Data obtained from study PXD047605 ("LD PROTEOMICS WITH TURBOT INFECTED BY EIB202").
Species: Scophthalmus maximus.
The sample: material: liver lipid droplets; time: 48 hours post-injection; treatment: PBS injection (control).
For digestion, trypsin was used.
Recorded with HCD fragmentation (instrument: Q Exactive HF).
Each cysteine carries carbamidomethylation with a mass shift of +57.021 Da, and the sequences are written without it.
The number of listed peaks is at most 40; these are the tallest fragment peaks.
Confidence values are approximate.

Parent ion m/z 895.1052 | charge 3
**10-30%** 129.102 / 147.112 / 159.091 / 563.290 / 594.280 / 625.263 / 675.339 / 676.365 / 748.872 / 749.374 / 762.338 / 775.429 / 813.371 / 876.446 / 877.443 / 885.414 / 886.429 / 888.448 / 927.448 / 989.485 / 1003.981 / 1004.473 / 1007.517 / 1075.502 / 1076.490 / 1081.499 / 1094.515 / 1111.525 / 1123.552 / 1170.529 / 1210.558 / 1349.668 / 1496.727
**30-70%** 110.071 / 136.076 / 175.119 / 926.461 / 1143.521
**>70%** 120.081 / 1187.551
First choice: AALPSHVVTMLDNFPTNLHPM(ox)SQF, probability 0.85
Molecular formula: C120H183N31O35S2
Bond coverage: 7 of 23
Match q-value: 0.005
Termini: one end was not made by the enzyme
Residues whose order the peaks leave open: A1-V7, T9-M10, L11-N13, P15-L18, P20-F24
Peak assignments:
110.071 → immonium H
120.081 → immonium F
563.290 → internal PTNLH
594.280 → y10++
625.263 → y5
675.339 → b13++
676.365 → b7
748.872 → b14++
749.374 → b14++ isotope
762.338 → y6
775.429 → b8
1004.473 → y17++
1007.517 → b10
1143.521 → b21-NH3++
1170.529 → y10-NH3
1187.551 → y10
1349.668 → b13
1496.727 → b14